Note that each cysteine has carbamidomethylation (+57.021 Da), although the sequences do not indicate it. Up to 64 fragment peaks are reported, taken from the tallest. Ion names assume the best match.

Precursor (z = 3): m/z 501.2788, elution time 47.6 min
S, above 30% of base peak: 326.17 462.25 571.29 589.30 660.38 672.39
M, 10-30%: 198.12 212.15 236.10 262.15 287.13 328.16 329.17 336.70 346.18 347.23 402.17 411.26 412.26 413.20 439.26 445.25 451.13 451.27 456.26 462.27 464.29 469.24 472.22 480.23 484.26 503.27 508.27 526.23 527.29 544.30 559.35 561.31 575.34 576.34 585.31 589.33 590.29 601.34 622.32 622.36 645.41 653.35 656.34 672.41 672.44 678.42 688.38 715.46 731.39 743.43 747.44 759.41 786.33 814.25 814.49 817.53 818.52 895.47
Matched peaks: b6-H2O = 571.29 | y6 = 672.39 | b6 = 589.30 | y4 = 462.25 | PFTVGV internal = 601.34 | y6^2 = 336.70 | y3 = 347.23 | PLDL internal = 439.26 | b7 = 688.38 | y5 = 575.34 | y7 = 743.43 | b8 = 759.41
Proposed sequence: SPFTVGVAAPLDLSK [high, 95%] / SPFTGVVAAPLDLSK [very low, 5%]
Two adjacent residues could be the other way round.
Theoretical neutral mass: 1500.8188 Da | Error: -2.8 ppm | Share of listed intensity explained: 33% | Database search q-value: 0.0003 | Measured neutral mass: 1500.815 Da

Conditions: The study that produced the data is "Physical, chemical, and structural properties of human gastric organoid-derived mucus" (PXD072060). The study's record names Homo sapiens and Sus scrofa domesticus. The digest was prepared with trypsin. Run on Bruker Daltonics timsTOF series.